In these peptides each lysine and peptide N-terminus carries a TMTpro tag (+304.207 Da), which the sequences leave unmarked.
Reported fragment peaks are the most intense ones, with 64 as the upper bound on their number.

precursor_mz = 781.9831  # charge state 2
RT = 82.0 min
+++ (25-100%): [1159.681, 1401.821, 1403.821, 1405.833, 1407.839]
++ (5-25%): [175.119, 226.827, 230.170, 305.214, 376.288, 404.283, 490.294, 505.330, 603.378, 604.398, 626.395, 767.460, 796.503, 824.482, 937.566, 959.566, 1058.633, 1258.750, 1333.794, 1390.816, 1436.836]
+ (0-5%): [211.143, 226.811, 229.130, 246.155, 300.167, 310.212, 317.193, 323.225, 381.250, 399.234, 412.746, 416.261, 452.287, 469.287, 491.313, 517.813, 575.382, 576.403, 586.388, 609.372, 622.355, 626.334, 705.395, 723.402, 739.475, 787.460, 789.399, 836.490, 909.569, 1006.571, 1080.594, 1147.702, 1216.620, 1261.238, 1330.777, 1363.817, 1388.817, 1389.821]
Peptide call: VTVYGLPIVAAR
Posterior probability: 99%
Alternatives: n/a
Modifications: only the fixed ones
Formula: C67[13C]7H124N16[15N]2O18
Backbone bonds with an ion: 10 of 11
Observed mass: 1561.952 Da
Peak identities: 175.119 (y1), 246.155 (y2), 317.193 (y3), 416.261 (y4), 626.395 (y6), 739.475 (y7), 796.503 (y8), 959.566 (y9), 1058.633 (y10), 1159.681 (y11), 404.283 (b1), 505.330 (b2), 604.398 (b3), 767.460 (b4), 824.482 (b5), 937.566 (b6), 1147.702 (b8), 229.130 (y2-17), 300.167 (y3-17), 399.234 (y4-17), 609.372 (y6-17), 586.388 (b3-18), 376.288 (a1), 576.403 (a3), 909.569 (a6), 211.143 (int. LP), 310.212 (int. PIV), 381.250 (int. GLPI), 452.287 (int. PIVAA), 305.214 (intact tag)
Probably co-isolated: SVMTLFSGPTDIYSHQVR, 3+, precursor 781.41. Ions: 491.313 (b2), 622.355 (b3), 626.334 (y5), 723.402 (b4), 789.399 (y6), 836.490 (b5)

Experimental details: The proteins had been digested by trypsin. Instrument for these spectra: Orbitrap Fusion Lumos.